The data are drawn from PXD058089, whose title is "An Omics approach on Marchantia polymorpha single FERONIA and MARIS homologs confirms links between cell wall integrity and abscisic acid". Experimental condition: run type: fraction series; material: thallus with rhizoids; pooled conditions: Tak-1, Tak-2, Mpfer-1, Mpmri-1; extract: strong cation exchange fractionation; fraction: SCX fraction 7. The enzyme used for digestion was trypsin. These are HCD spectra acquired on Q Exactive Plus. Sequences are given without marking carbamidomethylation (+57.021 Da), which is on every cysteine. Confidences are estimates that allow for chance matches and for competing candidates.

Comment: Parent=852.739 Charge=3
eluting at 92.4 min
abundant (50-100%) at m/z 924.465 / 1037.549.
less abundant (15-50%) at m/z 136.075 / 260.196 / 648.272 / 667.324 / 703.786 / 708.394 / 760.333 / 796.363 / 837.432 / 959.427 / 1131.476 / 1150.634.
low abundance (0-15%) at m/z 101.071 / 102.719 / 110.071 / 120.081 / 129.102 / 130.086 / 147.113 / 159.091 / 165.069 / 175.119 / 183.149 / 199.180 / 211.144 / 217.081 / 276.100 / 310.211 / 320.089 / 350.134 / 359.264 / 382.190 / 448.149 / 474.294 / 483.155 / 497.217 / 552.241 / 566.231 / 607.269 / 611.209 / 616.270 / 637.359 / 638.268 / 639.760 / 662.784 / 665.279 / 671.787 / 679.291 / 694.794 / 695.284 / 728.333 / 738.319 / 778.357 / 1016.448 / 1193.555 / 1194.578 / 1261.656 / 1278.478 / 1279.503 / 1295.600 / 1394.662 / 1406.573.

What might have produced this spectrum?
MIHN[Deamidated]GIEYGDM[Oxidation]QLISEAYDVLK
Confidence: firm, 98%

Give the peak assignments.
924.465: y8 | 1037.549: y9 | 796.363: b7 | 136.075: Y immonium | 703.786: b12^2 | 1150.634: y10 | 1131.476: b10 | 837.432: y7 | 708.394: y6 | 959.427: b8 | 760.333: b13^2 | 260.196: y2 | 667.324: b6 | 382.190: b3 | 639.760: b11^2 | 474.294: y4 | 147.113: y1 | 276.100: internal M[Oxidation]Q | 101.071: Q immonium | 320.089: internal GDM[Oxidation] | 1406.573: b12 | 129.102: y1-H2O | 637.359: y5 | 1016.448: b9 | 359.264: y3 | 110.071: H immonium | 778.357: b7-H2O | 448.149: internal GDM[Oxidation]Q | 130.086: y1-NH3 | 483.155: internal YGDM[Oxidation] | 1261.656: y11-NH3 | 497.217: b4 | 695.284: b12-NH3^2 | 350.134: internal EYG | 217.081: internal SE

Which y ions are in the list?
y1, y2, y3, y4, y5, y6, y7, y8, y9 and y10.

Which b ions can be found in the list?
b3, b4, b6, b7, b8, b9, b10, b11, b12 and b13.

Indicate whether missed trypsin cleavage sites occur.
None.